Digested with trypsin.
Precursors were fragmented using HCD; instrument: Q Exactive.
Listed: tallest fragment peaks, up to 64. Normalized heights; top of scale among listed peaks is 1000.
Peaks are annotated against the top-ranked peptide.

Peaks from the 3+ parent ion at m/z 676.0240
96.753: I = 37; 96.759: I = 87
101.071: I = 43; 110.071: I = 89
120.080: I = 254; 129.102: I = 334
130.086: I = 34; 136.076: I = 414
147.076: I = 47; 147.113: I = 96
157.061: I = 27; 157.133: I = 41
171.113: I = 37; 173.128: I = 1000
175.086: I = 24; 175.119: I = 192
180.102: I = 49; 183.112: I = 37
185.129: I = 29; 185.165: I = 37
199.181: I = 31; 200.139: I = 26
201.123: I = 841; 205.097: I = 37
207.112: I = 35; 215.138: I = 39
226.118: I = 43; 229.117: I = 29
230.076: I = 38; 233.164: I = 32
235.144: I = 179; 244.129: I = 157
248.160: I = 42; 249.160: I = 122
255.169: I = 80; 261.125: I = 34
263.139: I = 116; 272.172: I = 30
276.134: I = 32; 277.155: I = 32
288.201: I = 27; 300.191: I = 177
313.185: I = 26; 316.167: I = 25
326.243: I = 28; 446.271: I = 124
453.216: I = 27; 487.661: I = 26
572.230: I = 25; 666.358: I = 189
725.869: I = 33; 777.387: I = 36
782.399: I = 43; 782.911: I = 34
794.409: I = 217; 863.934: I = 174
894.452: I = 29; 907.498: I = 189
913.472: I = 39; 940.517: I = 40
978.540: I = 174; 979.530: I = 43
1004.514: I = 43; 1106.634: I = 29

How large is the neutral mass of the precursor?
Neutral mass: 2025.050 Da; formula: (m/z − 1.00728) × 3.

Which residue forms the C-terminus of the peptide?
Arginine, R.

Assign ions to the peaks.
173.128: a2; 201.123: b2; 136.076: imm. Y; 794.409: y7; 175.119: y1; 907.498: y8; 666.358: y6; 235.144: internal VY-CO; 300.191: b3; 863.934: y15(2+); 978.540: y9; 244.129: internal DK; 446.271: y4; 249.160: internal YL-CO; 263.139: internal VY; 101.071: imm. Q; 782.399: y14(2+); 157.133: internal AI-CO; 215.138: internal TI; 913.472: y16(2+); 230.076: internal DN; 183.112: b2-H2O; 777.387: y7-NH3; 725.869: y13(2+); 277.155: internal YL; 185.129: internal AI; 229.117: internal LD; 1106.634: y10; 288.201: y2; 313.185: internal AIQ; 200.139: internal KA

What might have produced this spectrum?
SLVYLDNDKAIQGYGTIR [99%]

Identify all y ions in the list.
y1, y2, y4, y6, y7, y8, y9, y10, y13, y14, y15 and y16.

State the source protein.
N-acetyltransferase domain-containing protein (TRIADDRAFT_61619, B3SBH5, Trichoplax adhaerens), residues 159 to 176.

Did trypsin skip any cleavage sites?
Cleavage did not occur after K9; the total is 1.

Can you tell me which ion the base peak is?
m/z 173.128 is labelled a2, which refers to the first 2 residues (SL), charge 1+, minus CO.